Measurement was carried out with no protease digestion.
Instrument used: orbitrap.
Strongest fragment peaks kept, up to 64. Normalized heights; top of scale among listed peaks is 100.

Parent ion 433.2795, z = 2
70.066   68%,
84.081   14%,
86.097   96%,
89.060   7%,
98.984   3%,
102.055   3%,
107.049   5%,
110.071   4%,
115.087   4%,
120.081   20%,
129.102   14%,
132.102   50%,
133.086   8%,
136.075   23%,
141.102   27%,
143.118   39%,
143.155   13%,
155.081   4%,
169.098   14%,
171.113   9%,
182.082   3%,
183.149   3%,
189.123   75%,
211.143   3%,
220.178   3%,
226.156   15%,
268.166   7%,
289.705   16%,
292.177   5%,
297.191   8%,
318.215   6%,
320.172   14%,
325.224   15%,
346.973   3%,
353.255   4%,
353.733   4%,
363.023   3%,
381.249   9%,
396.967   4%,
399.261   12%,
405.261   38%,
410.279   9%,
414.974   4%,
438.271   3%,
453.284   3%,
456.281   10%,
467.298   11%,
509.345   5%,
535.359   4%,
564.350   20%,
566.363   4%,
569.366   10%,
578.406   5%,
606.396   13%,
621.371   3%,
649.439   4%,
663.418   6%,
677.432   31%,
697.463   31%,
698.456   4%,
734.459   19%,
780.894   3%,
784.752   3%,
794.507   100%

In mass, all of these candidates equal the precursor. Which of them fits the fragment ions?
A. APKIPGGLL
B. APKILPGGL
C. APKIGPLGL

Answer: C (APKIGPLGL). b and y ions matched: 11 for A, 11 for B and 14 for C.

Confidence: 99%
Fragment assignments:
imm. P: 70.07
imm. K-17: 84.08
imm. L/I: 86.10
y1: 132.10
a2: 141.10
GP internal: 155.08
b2: 169.10
y2-18: 171.11
PL-28 internal: 183.15
y2: 189.12
PL internal: 211.14
PK internal: 226.16
IGP internal: 268.17
b3: 297.19
y4-18: 381.25
y4: 399.26
b4: 410.28
y5: 456.28
b5: 467.30
b6: 564.35
y6: 569.37
PKIGPL internal: 606.40
a7: 649.44
b7: 677.43
y7: 697.46
b8: 734.46
y8: 794.51